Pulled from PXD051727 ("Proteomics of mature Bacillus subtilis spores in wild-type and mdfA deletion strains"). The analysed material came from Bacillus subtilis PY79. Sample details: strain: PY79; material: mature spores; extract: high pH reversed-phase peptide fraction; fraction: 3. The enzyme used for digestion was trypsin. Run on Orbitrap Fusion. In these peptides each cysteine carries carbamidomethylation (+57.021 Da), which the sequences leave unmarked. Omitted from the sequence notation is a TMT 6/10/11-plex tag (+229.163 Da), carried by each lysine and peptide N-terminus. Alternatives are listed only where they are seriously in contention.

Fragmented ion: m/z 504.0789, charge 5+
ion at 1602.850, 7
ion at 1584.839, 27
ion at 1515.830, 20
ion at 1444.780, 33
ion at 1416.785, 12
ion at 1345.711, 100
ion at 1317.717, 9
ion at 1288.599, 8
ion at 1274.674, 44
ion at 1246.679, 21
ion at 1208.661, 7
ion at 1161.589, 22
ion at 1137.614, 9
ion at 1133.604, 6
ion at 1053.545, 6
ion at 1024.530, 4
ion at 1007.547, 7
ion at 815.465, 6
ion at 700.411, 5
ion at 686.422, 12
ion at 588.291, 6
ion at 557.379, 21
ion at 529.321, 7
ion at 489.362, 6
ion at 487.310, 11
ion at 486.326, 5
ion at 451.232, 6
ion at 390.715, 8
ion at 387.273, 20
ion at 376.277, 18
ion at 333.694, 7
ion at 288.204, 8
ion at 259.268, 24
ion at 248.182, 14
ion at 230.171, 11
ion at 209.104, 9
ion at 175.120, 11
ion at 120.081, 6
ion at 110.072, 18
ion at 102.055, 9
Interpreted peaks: 1345.711 (b11), 1274.674 (b10), 1444.780 (b12), 1584.839 (b14-H2O), 1161.589 (b9), 1246.679 (a10), 557.379 (y5), 1515.830 (b13), 387.273 (y3), 110.072 (imm H), 686.422 (y6), 1416.785 (a12), 230.171 (cleaved tag), 175.120 (y1), 1317.717 (a11), 102.055 (imm E), 288.204 (y2), 1602.850 (b14), 451.232 (int(ALEH)), 815.465 (y7)
Assignment: HALEHGASELAVASVEEGIVLR (99%)
PTMs: only the fixed ones
Explained intensity: 71%
Backbone bonds with an ion: 12 of 21